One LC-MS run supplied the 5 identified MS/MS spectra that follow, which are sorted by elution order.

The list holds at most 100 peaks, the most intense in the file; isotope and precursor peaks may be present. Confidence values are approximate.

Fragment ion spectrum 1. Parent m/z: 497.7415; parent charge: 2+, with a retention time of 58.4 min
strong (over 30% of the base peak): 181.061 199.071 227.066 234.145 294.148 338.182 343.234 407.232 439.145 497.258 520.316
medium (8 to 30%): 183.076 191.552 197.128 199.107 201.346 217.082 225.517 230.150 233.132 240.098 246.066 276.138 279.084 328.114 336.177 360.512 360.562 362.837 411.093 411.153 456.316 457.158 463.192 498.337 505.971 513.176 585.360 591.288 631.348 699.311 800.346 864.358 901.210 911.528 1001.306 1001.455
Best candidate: EDTELLM[+15.9949]K (0.90)
Peak annotations:
- a2, 217.08
- b2-H2O, 227.07
- y2-CH4SO, 230.15
- y2-H2O, 276.14
- y2, 294.15
- b3-H2O, 328.11
- y3-CH4SO, 343.23
- y3, 407.23
- y4-CH4SO, 456.32
- b4-H2O, 457.16
- y4, 520.32
- y5-CH4SO, 585.36
- y5-H2O, 631.35

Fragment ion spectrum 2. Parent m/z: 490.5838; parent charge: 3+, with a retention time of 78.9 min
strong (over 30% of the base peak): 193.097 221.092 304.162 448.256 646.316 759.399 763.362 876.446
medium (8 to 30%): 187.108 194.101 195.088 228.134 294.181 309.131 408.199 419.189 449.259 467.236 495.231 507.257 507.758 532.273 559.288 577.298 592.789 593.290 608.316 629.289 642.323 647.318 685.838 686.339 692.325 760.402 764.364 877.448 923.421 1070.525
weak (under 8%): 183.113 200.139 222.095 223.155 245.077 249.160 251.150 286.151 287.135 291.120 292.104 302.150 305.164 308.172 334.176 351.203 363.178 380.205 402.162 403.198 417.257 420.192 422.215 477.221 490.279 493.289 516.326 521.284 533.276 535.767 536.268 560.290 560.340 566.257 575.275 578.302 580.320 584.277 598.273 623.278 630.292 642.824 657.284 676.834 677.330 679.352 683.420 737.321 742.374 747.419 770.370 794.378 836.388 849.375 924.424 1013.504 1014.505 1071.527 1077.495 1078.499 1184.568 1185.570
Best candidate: VSVNGHIADEPGFK (0.99)
Peak annotations:
- b2, 187.11
- y2, 294.18
- internal-PGF, 302.15
- internal-GHI, 308.17
- internal-NGH, 309.13
- y3-NH3, 334.18
- y3, 351.20
- internal-VNGH, 408.20
- internal-NGHI, 422.22
- y4, 448.26
- y4 isotope, 449.26
- y9(2+), 507.26
- y9(2+) isotope, 507.76
- y10(2+), 535.77
- y10(2+) isotope, 536.27
- y5-H2O, 559.29
- y5-H2O isotope, 560.29
- y5, 577.30
- y5 isotope, 578.30
- y11-NH3(2+), 584.28
- y11(2+), 592.79
- y11(2+) isotope, 593.29
- y12(2+), 642.32
- y12(2+) isotope, 642.82
- y13-H2O(2+), 676.83
- y13-NH3(2+), 677.33
- y13(2+), 685.84
- y13(2+) isotope, 686.34
- y6, 692.33
- y7, 763.36
- y7 isotope, 764.36
- y8, 876.45
- y8 isotope, 877.45
- y9, 1013.50
- y9 isotope, 1014.51
- y10, 1070.53
- y10 isotope, 1071.53
- y11, 1184.57
- y11 isotope, 1185.57

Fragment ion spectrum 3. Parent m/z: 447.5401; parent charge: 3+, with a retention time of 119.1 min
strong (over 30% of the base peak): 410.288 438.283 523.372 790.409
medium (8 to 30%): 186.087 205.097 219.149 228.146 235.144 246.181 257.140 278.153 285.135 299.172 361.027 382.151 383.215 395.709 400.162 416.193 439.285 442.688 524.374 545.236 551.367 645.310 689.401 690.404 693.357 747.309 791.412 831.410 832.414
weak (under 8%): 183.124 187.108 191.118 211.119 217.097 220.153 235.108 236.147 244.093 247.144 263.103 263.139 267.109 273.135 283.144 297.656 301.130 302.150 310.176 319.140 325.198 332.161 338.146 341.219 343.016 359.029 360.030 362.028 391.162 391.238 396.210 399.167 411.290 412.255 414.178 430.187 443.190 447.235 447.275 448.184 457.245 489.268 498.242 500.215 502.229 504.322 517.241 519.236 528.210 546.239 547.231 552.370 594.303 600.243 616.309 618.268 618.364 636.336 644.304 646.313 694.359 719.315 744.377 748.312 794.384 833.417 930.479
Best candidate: HFDFAEHFYK (0.90)
Peak annotations:
- a2, 257.14
- b2, 285.14
- y4(2+), 297.66
- y2, 310.18
- b3-H2O, 382.15
- b3, 400.16
- b7(2+), 442.69
- b7(2+) isotope, 443.19
- y3, 457.25
- a4, 519.24
- b4, 547.23
- y4, 594.30
- b5, 618.27
- a6, 719.32
- b6, 747.31
- b6 isotope, 748.31
- y6, 794.38
Likely also present: FVYVSVFDAHR (3+, m/z 447.23): b2 247.14, y3 383.22, y4 498.24, y5 645.31, y6 744.38, y7 831.41, y8 930.48

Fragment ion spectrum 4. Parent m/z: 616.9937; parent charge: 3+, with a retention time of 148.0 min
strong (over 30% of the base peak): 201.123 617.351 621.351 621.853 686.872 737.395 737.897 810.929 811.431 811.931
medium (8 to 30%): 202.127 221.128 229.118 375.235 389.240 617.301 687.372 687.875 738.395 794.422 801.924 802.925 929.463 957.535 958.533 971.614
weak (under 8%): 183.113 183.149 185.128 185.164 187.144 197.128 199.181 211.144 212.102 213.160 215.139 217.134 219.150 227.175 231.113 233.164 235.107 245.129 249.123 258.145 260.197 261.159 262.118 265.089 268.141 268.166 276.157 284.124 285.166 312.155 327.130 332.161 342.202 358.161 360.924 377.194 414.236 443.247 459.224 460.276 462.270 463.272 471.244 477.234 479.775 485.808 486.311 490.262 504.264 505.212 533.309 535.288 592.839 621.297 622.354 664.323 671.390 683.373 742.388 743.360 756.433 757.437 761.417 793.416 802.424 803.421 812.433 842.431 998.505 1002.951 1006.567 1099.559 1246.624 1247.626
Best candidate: DIFTMGARPVASLDSLR (0.99)
Peak annotations:
- internal-PV, 197.13
- a2, 201.12
- a2 isotope, 202.13
- internal-FT-CO, 221.13
- b2, 229.12
- internal-FT-H2O, 231.11
- internal-IF-CO, 233.16
- internal-FT, 249.12
- internal-VAS, 258.15
- internal-IF, 261.16
- internal-PVA, 268.17
- internal-GAR, 285.17
- y3, 375.24
- b4-H2O, 459.22
- b4, 477.23
- y4, 490.26
- y11(2+), 592.84
- y12(2+), 621.35
- y12(2+) isotope, 621.85
- y12(2+) 2nd isotope, 622.35
- y13(2+), 686.87
- y13(2+) isotope, 687.37
- y13(2+) 2nd isotope, 687.88
- y14(2+), 737.40
- y14(2+) isotope, 737.90
- y14(2+) 2nd isotope, 738.40
- y7, 761.42
- y15-H2O(2+), 801.92
- y15-H2O(2+) isotope, 802.42
- y15-H2O(2+) 2nd isotope, 802.93
- y15-H2O(2+) 3rd isotope, 803.42
- y15(2+), 810.93
- y15(2+) isotope, 811.43
- y15(2+) 2nd isotope, 811.93
- y15(2+) 3rd isotope, 812.43
- y9, 957.54
- y9 isotope, 958.53
- b12, 1246.62
- b12 isotope, 1247.63

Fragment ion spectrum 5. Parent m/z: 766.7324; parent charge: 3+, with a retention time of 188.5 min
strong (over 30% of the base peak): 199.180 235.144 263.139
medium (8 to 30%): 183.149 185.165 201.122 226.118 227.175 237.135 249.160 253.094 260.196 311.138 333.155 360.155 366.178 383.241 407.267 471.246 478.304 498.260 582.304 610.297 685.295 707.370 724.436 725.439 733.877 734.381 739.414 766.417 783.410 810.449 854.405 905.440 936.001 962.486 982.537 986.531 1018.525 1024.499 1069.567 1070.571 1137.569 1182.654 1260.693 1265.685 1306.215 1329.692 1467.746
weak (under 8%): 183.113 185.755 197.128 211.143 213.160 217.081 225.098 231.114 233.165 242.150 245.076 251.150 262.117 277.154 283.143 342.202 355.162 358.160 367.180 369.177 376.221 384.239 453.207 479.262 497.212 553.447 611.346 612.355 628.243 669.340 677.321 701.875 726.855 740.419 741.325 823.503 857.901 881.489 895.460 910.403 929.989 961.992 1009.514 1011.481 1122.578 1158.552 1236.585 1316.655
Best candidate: VYIIDEVHM[+15.9949]LSTAAFNAFLK (0.99)
Peak annotations:
- a2, 235.14
- y2, 260.20
- b2, 263.14
- internal-AFN, 333.16
- internal-IID, 342.20
- internal-IDE, 358.16
- internal-EVH, 366.18
- internal-EVH isotope, 367.18
- b3, 376.22
- y3, 407.27
- internal-IIDE, 471.25
- y4, 478.30
- y13-CH4SO(2+), 701.88
- y13(2+), 733.88
- y13(2+) isotope, 734.38
- y6, 739.41
- y6 isotope, 740.42
- y14(2+), 783.41
- y7, 810.45
- y8, 881.49
- y16(2+), 905.44
- y17-CH4SO(2+), 929.99
- y17(2+), 961.99
- y17(2+) isotope, 962.49
- y9, 982.54
- y18-CH4SO(2+), 986.53
- y18-H2O(2+), 1009.51
- b18-NH3(2+), 1011.48
- y18(2+), 1018.53
- y10, 1069.57
- y10 isotope, 1070.57
- y11, 1182.65
- y12-CH4SO, 1265.69
- b11, 1316.66
- y12, 1329.69

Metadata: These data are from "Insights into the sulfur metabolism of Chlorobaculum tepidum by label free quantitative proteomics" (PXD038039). Sample: Chlorobaculum tepidum TLS. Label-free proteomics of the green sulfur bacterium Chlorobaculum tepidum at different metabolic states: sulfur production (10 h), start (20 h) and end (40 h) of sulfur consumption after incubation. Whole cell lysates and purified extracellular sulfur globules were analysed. For digestion, trypsin was used. The method of fragmentation was HCD.